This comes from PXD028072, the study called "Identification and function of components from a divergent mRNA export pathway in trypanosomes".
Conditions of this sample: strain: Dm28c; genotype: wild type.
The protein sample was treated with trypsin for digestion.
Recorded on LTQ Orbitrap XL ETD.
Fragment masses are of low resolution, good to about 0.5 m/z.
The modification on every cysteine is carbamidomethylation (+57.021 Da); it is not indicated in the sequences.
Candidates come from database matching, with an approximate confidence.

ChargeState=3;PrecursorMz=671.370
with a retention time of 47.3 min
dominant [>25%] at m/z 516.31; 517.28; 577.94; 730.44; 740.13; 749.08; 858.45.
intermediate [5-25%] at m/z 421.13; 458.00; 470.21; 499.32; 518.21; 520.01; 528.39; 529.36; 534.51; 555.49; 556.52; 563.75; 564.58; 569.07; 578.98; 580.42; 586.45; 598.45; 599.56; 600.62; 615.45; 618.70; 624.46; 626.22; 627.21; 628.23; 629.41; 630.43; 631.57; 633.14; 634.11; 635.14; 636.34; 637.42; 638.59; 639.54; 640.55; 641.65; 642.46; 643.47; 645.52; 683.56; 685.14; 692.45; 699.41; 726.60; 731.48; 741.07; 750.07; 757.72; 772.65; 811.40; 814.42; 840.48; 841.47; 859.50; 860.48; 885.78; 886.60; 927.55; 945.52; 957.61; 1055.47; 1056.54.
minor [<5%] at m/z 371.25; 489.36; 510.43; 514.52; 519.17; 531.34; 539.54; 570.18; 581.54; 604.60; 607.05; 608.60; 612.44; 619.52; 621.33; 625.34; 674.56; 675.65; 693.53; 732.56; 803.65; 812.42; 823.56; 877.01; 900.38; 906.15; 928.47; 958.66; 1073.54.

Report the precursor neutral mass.
By the relation M = (m/z − 1.00728) × 3, M is 2011.088 Da.

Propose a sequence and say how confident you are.
KLAADSVGGQQVQTIPMIR
Assignment confidence: 99%

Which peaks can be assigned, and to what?
516.31 is y4; 629.41 is y5; 730.44 is y6; 858.45 is y7; 957.61 is y8; 499.32 is b5; 927.55 is b10; 1055.47 is b11; 528.39 is b11++; 577.94 is b12++; 692.45 is b14++; 749.08 is b15++; 840.48 is y7-H2O; 569.07 is b12-H2O++; 683.56 is b14-H2O++; 740.13 is b15-H2O++; 517.28 is y4 isotope; 630.43 is y5 isotope; 731.48 is y6 isotope; 859.50 is y7 isotope; 928.47 is b10 isotope; 958.66 is y8 isotope; 1056.54 is b11 isotope

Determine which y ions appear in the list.
y4, y5, y6, y7 and y8.

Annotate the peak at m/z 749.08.
It is b15++ at m/z 749.08: the first 15 residues (KLAADSVGGQQVQTI), charge 2+.

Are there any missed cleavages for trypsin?
Yes, 1: after K1.